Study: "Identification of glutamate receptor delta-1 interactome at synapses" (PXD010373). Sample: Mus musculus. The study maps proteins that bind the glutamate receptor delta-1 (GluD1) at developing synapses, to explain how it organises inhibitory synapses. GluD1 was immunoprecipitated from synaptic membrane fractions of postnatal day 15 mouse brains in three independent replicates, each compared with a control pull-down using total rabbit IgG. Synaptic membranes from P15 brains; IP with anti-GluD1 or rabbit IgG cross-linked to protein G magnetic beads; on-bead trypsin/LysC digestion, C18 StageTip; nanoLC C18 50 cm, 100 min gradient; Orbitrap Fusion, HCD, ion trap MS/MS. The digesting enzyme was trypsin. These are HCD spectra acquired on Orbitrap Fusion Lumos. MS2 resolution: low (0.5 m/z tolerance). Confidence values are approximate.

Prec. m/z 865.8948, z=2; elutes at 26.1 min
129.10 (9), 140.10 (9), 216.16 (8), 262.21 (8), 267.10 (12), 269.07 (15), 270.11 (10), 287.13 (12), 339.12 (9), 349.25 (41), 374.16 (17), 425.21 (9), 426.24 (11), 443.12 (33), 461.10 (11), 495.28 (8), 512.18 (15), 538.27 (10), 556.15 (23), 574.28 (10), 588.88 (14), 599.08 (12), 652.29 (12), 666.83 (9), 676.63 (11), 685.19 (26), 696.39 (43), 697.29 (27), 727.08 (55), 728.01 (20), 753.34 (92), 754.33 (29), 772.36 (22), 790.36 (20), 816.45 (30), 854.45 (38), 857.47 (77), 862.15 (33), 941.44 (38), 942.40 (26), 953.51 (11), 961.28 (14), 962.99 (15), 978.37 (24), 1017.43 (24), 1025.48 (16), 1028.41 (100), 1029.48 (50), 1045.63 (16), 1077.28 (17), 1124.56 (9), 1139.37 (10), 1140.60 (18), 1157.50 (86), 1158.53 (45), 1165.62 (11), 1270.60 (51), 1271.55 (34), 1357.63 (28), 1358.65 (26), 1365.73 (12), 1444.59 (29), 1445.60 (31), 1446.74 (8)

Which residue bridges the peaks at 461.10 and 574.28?
Subtraction gives 113.18, which matches the residue mass of leucine or isoleucine (L/I) (113.08).

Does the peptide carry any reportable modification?
Modifications to report: none.

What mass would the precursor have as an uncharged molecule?
The neutral mass is 1729.775 Da, from (m/z − 1.00728) × 2.

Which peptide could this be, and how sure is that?
ASQSSLESSTGPSYSRS (confident)

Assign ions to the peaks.
262.21 -> y2, 269.07 -> b3-H2O, 287.13 -> b3, 349.25 -> y3, 374.16 -> b4, 443.12 -> b5-H2O, 461.10 -> b5, 495.28 -> y4-NH3, 512.18 -> y4, 574.28 -> b6, 696.39 -> y6, 753.34 -> y7, 754.33 -> y7 M+1, 772.36 -> b8-H2O, 790.36 -> b8, 854.45 -> y8, 941.44 -> y9, 942.40 -> y9 M+1, 978.37 -> b10, 1017.43 -> b11-H2O, 1028.41 -> y10, 1029.48 -> y10 M+1, 1157.50 -> y11, 1158.53 -> y11 M+1, 1270.60 -> y12, 1271.55 -> y12 M+1, 1357.63 -> y13, 1358.65 -> y13 M+1, 1444.59 -> y14, 1445.60 -> y14 M+1

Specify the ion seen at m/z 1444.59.
m/z 1444.59 corresponds to y14, i.e. the last 14 residues (SSLESSTGPSYSRS), charge 1+.

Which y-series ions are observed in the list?
y2, y3, y4, y6, y7, y8, y9, y10, y11, y12, y13 and y14.

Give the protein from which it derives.
Regulating synaptic membrane exocytosis protein 2 (Rims2, Q9EQZ7), residues 1514 to 1530.

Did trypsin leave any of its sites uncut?
Count: 1. Location: after R16.